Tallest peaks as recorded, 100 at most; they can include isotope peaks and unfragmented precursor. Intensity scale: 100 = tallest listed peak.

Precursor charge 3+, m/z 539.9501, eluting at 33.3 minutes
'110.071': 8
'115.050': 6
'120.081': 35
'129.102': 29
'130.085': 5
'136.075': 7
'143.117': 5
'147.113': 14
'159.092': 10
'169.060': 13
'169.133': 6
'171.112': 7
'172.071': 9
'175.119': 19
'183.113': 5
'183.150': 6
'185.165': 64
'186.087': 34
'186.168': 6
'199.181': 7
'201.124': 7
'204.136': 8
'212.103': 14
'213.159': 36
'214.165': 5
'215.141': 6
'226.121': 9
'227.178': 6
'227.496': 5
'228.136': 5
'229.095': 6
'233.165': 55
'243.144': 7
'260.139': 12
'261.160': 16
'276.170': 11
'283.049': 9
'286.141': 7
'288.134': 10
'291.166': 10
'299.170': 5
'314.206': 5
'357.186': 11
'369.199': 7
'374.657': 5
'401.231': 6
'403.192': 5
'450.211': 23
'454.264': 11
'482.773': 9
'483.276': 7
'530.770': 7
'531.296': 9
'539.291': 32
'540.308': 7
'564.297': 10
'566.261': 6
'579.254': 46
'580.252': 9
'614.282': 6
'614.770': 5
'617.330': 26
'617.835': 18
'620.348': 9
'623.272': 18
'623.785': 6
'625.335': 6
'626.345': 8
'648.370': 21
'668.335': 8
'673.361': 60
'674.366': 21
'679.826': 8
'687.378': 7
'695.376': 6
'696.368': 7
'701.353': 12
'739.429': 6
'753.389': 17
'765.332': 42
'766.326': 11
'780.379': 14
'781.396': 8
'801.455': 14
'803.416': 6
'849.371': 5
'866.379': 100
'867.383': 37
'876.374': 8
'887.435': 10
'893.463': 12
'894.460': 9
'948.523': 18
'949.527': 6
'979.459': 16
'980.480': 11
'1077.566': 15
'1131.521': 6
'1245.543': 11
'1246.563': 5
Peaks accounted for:
mz,ion
115.05,b2
120.08,imm. F
172.07,b3
175.12,y1
229.10,b4
401.23,y7^2
617.33,y11^2
617.84,y11^2 M+1
673.36,y6
674.37,y6 M+1
695.38,y13^2
801.46,y7
948.52,y8
949.53,y8 M+1
Possible identities:
1. GGGGGVGDIFKPNISSR (confidence 0.99)
Mods: none
Formula: C69H112N22O23
Calculated monoisotopic mass: 1616.8271 Da
Precursor error: +0.9 ppm
Intensity explained: 18%
Cleavages seen: 8 of 16
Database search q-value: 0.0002
Protein match: NAD(P)H oxidase (H2O2-forming) (DUOX2, E1BMS3)
Observed mass: 1616.828 Da
Looks chimeric with: GQILMPNIGYGSNKK, charge 3, m/z 540.62; its peaks: y1 147.11, b2 186.09, b3 299.17, y6 696.37, y7 753.39, y10 1077.57

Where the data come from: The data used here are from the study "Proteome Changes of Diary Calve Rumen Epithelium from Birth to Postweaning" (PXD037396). The sample comes from Bos taurus. Sample conditions: strain: Holstein; material: rumen epithelium. Enzyme used for proteolysis: trypsin. The instrument in this experiment was Q Exactive HF; ions were fragmented by HCD.